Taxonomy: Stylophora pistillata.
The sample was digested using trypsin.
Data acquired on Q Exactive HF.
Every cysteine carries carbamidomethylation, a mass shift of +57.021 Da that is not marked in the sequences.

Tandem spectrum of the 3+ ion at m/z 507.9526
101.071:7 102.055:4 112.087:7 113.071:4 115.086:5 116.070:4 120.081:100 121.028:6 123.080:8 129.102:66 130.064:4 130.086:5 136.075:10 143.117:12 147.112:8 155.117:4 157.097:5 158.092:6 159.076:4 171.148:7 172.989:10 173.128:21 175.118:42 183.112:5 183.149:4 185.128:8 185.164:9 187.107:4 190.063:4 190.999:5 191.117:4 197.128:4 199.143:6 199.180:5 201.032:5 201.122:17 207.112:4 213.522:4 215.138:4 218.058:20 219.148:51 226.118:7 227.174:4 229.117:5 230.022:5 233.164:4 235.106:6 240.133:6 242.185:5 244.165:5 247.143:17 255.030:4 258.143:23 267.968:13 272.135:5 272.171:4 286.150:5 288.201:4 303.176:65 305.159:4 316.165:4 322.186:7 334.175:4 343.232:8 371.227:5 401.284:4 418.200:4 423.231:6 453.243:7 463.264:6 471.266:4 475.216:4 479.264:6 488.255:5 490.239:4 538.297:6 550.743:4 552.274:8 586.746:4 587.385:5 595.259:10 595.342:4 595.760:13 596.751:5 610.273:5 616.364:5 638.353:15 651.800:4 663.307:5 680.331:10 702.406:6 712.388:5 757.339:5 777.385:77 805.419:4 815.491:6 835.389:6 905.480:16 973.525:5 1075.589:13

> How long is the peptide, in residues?
The peptide is 13 residues long.

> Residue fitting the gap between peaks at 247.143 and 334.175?
Gap: 87.032 | Match: serine (S) | Residue mass: 87.032

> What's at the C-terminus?
Arginine (R)

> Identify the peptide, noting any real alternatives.
- VFSIGIKPYVN(deam)QR: 99%

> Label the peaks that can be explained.
175.118 [y1 +R]; 303.176 [y2 +Q]; 418.200 [y3 +N(deam)]; 680.331 [y5 +YV]; 777.385 [y6 +P]; 905.480 [y7 +K]; 453.243 [y7++]; 1075.589 [y9 +GI]; 538.297 [y9++]; 638.353 [y11++ +SI]; 247.143 [b2 +VF]; 334.175 [b3 +S]; 158.092 [y1-NH3]; 286.150 [y2-NH3]; 663.307 [y5-NH3]; 316.165 [b3-H2O]; 219.148 [a2]; 173.128 [int SI-CO]; 183.112 [int SI-H2O]; 201.122 [int SI]; 207.112 [int FS-CO]; 235.106 [int FS]; 240.133 [int SIG-H2O]; 242.185 [int IK]; 258.143 [int SIG]; 371.227 [int SIGI]; 475.216 [int PYVN(deam)]; 101.071 [imm Q]; 112.087 [imm R-NH3]; 120.081 [imm F]; 136.075 [imm Y]

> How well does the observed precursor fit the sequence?
The m/z calculates to 507.9523, so the error is +0.6 ppm.

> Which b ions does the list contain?
b2 and b3.

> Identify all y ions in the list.
y1, y2, y3, y5, y6, y7, y9 and y11.

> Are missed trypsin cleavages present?
None were missed.